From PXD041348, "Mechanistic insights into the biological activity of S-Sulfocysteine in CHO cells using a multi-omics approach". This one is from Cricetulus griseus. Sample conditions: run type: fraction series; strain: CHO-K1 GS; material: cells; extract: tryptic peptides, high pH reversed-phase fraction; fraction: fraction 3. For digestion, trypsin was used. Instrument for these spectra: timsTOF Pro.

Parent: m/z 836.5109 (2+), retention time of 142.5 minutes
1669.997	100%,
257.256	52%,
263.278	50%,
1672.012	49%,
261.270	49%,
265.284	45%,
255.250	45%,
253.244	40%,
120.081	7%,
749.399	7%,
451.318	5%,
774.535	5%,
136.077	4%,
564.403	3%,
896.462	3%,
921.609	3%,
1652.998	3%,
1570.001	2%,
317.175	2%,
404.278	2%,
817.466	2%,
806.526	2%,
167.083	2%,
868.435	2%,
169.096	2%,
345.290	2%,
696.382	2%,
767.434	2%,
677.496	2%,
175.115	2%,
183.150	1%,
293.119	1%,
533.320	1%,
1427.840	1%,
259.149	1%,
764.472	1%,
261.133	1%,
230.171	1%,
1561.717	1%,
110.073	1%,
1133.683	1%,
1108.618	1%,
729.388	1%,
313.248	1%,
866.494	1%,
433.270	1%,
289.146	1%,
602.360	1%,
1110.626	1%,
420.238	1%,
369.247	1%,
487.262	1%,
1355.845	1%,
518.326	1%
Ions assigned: y1+ +K[TMTpro] = 451.318, y2+ +L = 564.403, y3+ +L = 677.496, y4+ +E = 806.526, b1+ +[TMTpro]-V = 404.278, b3+ +YE = 696.382, b4+ +A = 767.434, b5+ +V = 866.494, b7+ +EL = 1108.618, prec+ = 1672.012, Imm-Y = 136.077
Putative IDs:
  [TMTpro]-VYEAVELLK[TMTpro]	fairly high, 90%
Modified residues: a TMTpro tag on the N-terminus and a TMTpro tag on K9
Elemental formula: C66[13C]14H132N12[15N]4O21
Monoisotopic mass: 1671.0104 Da
Error: -1.9 ppm
Backbone bonds with an ion: 7 of 8
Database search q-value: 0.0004
Residues whose order the peaks leave open: Y2-E3
Likely also present: [TMTpro]-DLTDFPLIK[TMTpro] (2+, m/z 835.50): b2+ = 533.320, b4+ = 749.399, y4+ = 774.535, b5+ = 896.462, y5+ = 921.609